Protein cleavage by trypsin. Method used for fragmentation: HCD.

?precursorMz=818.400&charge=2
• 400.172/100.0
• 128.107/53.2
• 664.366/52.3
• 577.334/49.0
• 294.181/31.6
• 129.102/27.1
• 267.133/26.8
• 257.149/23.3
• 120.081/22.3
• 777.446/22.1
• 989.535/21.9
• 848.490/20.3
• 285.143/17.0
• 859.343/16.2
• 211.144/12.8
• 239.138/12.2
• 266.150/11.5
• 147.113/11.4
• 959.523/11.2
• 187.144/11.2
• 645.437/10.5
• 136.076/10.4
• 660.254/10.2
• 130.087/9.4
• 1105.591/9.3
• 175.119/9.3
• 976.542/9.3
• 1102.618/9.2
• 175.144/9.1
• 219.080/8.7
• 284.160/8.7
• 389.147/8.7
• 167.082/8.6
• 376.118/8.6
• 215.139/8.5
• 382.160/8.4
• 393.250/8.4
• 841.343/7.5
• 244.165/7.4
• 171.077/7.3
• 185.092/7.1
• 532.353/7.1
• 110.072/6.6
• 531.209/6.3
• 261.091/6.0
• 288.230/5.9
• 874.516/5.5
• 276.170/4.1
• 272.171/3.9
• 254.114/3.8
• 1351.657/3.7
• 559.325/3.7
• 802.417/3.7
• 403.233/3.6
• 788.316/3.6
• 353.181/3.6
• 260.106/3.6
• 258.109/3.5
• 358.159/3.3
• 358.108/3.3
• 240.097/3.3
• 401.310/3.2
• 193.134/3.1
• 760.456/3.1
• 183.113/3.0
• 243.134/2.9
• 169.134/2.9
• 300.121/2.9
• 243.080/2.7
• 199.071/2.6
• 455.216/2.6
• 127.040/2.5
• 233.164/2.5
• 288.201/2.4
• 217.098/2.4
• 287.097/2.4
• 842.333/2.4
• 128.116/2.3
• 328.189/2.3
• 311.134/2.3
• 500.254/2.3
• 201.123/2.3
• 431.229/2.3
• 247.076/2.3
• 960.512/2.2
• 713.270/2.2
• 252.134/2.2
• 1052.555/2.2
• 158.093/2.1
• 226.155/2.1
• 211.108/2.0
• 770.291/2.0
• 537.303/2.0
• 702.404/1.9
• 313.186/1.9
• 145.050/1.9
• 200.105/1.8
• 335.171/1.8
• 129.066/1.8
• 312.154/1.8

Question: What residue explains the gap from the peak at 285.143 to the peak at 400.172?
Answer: Difference 115.029, in line with aspartate (D) (residue mass 115.027).

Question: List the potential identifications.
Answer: (ac)-LEDMEQALSPSVFK
Probability correct: 99%

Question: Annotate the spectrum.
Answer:
120.081 immonium F
128.107 a1
129.102 y1-H2O
130.087 y1-NH3
147.113 y1
167.082 SP-H2O internal
183.113 LS-H2O internal
185.092 SP internal
200.105 QA internal
201.123 LS internal
219.080 DM-CO internal
240.097 EQ-H2O internal
243.080 ME-H2O internal
247.076 DM internal
257.149 a2
258.109 EQ internal
261.091 ME internal
266.150 PSV-H2O internal
267.133 b2-H2O
276.170 y2-H2O
284.160 PSV internal
285.143 b2
294.181 y2
313.186 QAL internal
358.108 EDM-H2O internal
376.118 EDM internal
382.160 b3-H2O
389.147 MEQ internal
393.250 y3
400.172 b3
431.229 PSVF internal
531.209 b4
559.325 y5-H2O
577.334 y5
660.254 b5
664.366 y6
777.446 y7
788.316 b6
841.343 b7-H2O
842.333 b7-NH3
848.490 y8
859.343 b7
959.523 y9-NH3
976.542 y9
1105.591 y10
1351.657 y12

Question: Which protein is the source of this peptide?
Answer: Plasma protease C1 inhibitor (SERPING1, P05155), residues 367 to 380.

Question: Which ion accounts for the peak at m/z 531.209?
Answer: m/z 531.209 is labelled b4, which refers to the first 4 residues (LEDM), charge 1+.

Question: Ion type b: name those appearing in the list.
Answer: b2, b3, b4, b5, b6 and b7.